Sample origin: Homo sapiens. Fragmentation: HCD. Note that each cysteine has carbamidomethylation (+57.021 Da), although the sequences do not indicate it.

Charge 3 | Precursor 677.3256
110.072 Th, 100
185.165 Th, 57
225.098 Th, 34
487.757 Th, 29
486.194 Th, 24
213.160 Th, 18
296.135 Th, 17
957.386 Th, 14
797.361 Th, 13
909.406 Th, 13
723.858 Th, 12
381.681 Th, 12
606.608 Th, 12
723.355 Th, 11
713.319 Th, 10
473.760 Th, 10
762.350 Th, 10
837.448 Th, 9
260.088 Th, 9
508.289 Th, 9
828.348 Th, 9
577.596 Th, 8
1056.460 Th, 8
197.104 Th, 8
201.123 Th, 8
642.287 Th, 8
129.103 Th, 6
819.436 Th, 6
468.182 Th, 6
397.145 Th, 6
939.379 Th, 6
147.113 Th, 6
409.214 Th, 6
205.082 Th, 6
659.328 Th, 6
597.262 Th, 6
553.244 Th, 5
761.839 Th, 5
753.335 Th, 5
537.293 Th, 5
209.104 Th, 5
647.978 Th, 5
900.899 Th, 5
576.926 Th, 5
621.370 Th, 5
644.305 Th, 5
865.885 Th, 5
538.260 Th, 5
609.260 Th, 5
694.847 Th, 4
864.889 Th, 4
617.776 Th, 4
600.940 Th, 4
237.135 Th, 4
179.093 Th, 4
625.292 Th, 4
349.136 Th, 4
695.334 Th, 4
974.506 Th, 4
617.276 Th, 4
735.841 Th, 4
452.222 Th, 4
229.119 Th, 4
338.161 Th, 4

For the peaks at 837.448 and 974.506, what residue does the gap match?
The two peaks differ by 137.058; this matches histidine (H), residue mass 137.059.

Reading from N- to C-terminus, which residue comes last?
Alanine [A].

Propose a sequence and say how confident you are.
VISHAISEHVEDAGVHSGDA
Confidence in the match: 0.99
Other possibilities: none

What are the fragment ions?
[(110.072, "imm H"), (185.165, "a2"), (197.104, "internal-SH-CO"), (201.123, "internal-IS"), (205.082, "y2"), (209.104, "internal-HA"), (213.160, "b2"), (225.098, "internal-SH"), (229.119, "internal-VE"), (237.135, "internal-HV"), (260.088, "internal-SGD"), (296.135, "internal-SHA"), (349.136, "y4"), (397.145, "internal-HSGD"), (468.182, "y5-H2O"), (486.194, "y5"), (487.757, "b9++"), (508.289, "b5"), (537.293, "b10++"), (577.596, "y17+++"), (597.262, "y12++"), (606.608, "y18+++"), (621.370, "b6"), (642.287, "y7"), (644.305, "y19+++"), (659.328, "b12++"), (694.847, "b13++"), (713.319, "y8"), (723.355, "b14++"), (723.858, "b14++ iso1"), (761.839, "y15++"), (797.361, "y16++"), (819.436, "b8-H2O"), (828.348, "y9"), (837.448, "b8"), (865.885, "y17++"), (909.406, "y18++"), (939.379, "y10-H2O"), (957.386, "y10"), (974.506, "b9"), (1056.460, "y11")]